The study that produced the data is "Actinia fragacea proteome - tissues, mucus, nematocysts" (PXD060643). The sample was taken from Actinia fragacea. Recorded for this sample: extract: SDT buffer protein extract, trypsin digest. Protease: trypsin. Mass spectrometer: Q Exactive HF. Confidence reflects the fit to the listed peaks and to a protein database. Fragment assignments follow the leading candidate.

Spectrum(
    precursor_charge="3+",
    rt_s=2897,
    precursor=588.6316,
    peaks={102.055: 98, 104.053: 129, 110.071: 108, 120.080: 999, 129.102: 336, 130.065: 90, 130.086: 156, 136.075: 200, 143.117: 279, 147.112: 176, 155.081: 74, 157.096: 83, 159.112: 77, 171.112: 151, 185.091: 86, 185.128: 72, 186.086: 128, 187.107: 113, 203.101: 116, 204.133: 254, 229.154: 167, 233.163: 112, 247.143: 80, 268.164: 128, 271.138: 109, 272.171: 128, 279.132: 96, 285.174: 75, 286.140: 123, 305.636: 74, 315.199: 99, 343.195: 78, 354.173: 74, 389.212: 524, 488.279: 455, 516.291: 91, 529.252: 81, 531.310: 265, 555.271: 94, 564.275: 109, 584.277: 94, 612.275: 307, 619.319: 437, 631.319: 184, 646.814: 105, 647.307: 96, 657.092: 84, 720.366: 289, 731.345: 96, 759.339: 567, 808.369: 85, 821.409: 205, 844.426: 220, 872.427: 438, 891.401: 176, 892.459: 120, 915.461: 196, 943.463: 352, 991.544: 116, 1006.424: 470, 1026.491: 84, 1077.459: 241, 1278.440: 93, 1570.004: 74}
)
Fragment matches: F immonium 120.08, b5 759.34, y4 389.21, y5 488.28, b6 872.43, y6 619.32, b7 943.46, y1-H2O 129.10, b4 612.28, y7 720.37, y2 204.13, a6 844.43, y8 821.41, Y immonium 136.08, a7 915.46, y1 147.11, y1-NH3 130.09, M immonium 104.05, internal-GQ 186.09, y9 892.46, internal-TT 203.10, y2-NH3 187.11, b9-H2O++ 564.28, E immonium 102.06, a5 731.35, a4 584.28, internal-TT-H2O 185.09, b8-H2O 1026.49, internal-VG 157.10, internal-LA 185.13
Best match: YRYEFLATTMVGQGK - 0.99
Modifications: none
Elemental formula: C80H122N20O23S
Cleavages seen: 10 of 14
Measured neutral mass: 1762.873 Da